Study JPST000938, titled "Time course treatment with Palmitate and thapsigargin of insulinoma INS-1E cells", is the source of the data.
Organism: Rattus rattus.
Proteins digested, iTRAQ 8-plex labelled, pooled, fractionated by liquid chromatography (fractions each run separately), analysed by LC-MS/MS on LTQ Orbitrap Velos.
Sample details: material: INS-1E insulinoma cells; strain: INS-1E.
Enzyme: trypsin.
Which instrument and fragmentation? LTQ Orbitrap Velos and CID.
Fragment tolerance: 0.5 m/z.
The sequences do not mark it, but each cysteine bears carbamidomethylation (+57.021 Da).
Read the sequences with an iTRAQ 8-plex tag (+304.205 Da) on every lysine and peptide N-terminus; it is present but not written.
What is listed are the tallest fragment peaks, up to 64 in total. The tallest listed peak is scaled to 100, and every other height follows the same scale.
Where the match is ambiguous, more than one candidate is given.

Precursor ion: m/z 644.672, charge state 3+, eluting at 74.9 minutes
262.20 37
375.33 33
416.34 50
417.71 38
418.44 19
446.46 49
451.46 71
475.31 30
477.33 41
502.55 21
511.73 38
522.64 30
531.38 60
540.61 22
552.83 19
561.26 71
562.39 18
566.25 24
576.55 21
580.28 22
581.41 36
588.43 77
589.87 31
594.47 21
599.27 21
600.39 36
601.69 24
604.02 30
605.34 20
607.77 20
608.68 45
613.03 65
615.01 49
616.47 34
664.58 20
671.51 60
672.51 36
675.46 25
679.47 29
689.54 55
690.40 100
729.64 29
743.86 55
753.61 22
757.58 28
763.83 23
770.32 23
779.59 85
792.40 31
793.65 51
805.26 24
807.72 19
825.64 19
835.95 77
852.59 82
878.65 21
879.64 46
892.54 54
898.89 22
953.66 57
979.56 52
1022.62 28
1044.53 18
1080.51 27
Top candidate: GLLTYTSW[Oxidation]EDALSR (confidence 90%)
Chemical formula: C79[13C]7H134N21[15N]O28; Backbone bonds with an ion: 12 of 13; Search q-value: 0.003; From protein: NADH-ubiquinone oxidoreductase 75 kDa subunit, mitochondrial (Ndufs1, Q66HF1); Neutral mass: 1930.994 Da
Identified fragments: 690.40 = y6, 779.59 = b11++, 852.59 = b5, 835.95 = b12++, 588.43 = b3, 561.26 = y5, 613.03 = b8-H2O++, 671.51 = b4-H2O, 953.66 = b6, 743.86 = b10++, 689.54 = b4, 892.54 = y7, 979.56 = y8, 446.46 = y4, 879.64 = b13++, 262.20 = y2, 375.33 = y3, 475.31 = b2, 729.64 = y12++, 1022.62 = b7-H2O, 1080.51 = y9, 562.39 = y5 13C